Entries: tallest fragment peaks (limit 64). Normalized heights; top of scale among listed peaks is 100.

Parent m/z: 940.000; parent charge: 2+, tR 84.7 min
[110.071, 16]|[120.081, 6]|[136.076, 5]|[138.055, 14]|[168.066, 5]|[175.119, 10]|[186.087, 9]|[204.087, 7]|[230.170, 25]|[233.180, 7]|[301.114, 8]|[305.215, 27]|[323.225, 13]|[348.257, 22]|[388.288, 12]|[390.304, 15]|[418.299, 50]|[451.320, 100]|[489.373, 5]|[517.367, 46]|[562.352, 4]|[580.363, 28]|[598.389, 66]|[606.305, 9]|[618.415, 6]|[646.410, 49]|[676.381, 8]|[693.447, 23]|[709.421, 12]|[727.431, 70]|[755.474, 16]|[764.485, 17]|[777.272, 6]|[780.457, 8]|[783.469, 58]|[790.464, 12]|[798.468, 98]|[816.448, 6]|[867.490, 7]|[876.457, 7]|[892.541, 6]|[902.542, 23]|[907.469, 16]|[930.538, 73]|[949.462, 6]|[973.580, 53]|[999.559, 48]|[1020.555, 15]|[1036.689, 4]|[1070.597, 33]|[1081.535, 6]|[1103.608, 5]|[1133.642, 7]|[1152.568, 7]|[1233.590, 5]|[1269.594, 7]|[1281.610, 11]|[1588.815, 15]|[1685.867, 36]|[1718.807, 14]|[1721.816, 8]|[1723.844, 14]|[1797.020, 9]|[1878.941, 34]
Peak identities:
451.320: y1 +K[TMTpro]
598.389: y2 +F
727.431: y3 +E
798.468: y4 +A
949.462: y5 +C[Trioxidation]
1233.590: y7 +HF
418.299: b1 +[TMTpro]-L
517.367: b2 +V
646.410: b3 +E
783.469: b4 +H
930.538: b5 +F
1081.535: b6 +C[Trioxidation]
1152.568: b7 +A
1281.610: b8 +E
709.421: y3-H2O
780.457: y4-H2O
390.304: a1
489.373: a2
618.415: a3
755.474: a4
902.542: a5
110.071: immonium H
120.081: immonium F
305.215: tag ion
Putative peptide: [TMTpro]-LVEHFC[Trioxidation]AEFK[TMTpro]
Certainty: highly likely, 90%
Next best: none
Chemical formula: C73[13C]14H133N15[15N]4O24S
Monoisotopic mass: 1877.9843 Da
Bond coverage: 9 of 9
Protein: Heat shock protein 105 kDa (Hsph1, Q66HA8)
Position in protein: 240-249
Protein's organism: Rattus norvegicus
Precursor neutral mass: 1877.985 Da
Stretches of unproven order: none

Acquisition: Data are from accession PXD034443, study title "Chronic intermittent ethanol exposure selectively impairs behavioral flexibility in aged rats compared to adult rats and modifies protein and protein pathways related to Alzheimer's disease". Organism(s): Rattus norvegicus. Experimental condition: material: hippocampus; time: young adult (8 weeks old at start); tmt mix: ethanol gavage and water gavage rats; fraction: 1. Digested with trypsin. MS used: Q Exactive HF.